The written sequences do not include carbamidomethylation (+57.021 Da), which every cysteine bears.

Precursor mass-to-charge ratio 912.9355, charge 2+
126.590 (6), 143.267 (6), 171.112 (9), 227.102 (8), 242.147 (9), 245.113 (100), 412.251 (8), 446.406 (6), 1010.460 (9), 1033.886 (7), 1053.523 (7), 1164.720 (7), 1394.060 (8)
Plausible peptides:
- VAIQMNDTHPTLCVPE	very likely, 90%
PTMs: only the fixed ones; Molecular formula: C77H125N21O26S2; Calculated monoisotopic mass: 1823.8546 Da; Precursor mass error: +1.0 ppm; Share of listed intensity explained: 79%; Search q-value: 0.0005; Neutral mass: 1823.856 Da
What each peak is: 171.112 (b2); 227.102 (y2-H2O); 242.147 (internal IQ); 245.113 (y2); 412.251 (b4); 1010.460 (b9); 1053.523 (y9)

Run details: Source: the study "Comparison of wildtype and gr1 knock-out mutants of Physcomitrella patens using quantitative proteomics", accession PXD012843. The sample analysed here came from Physcomitrium patens. Sample conditions: material: protonema; treatment: high light; time: 1 h; mixed genotypes: wild type background (plastid roGFP2 sensor line) and gr1 knockout. Digestion of the proteins employed trypsin. Tandem mass spectra were obtained on Q Exactive by means of HCD fragmentation.